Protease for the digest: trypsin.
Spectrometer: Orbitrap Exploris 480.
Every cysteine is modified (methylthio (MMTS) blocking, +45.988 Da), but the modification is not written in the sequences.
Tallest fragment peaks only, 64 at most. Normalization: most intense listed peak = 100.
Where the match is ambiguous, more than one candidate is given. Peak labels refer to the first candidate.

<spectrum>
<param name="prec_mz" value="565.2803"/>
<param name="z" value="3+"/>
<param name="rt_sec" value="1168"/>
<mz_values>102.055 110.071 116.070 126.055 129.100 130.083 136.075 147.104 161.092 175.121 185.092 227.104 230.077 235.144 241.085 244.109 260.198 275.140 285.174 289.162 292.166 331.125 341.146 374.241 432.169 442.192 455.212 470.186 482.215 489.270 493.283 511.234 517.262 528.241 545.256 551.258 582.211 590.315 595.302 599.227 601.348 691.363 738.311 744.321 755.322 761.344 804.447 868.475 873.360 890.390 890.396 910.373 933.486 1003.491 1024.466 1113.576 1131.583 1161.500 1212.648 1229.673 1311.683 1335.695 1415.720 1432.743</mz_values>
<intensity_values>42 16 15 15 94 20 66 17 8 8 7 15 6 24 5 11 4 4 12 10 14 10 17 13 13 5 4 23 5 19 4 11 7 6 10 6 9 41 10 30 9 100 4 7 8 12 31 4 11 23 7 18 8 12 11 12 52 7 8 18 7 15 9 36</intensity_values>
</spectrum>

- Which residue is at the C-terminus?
  Lysine (K)

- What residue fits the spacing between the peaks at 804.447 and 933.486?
  Gap: 129.039 | Match: glutamate (E) | Residue mass: 129.043

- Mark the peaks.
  [(102.055, "E immonium"), (136.075, "Y immonium"), (260.198, "y2"), (275.140, "b2-NH3"), (292.166, "b2"), (331.125, "internal TDN"), (341.146, "internal PEN"), (374.241, "y3"), (470.186, "internal PENE"), (489.270, "y4"), (590.315, "y5"), (599.227, "internal PENEE"), (691.363, "y6"), (744.321, "b6-NH3"), (761.344, "b6"), (804.447, "y7"), (873.360, "b7-NH3"), (890.390, "b7"), (933.486, "y8")]

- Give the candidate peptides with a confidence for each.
  YKPENEEITTDNIK, probability 0.99

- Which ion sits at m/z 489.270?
  m/z 489.270 is due to y4, that is, the last 4 residues (DNIK), charge 1+.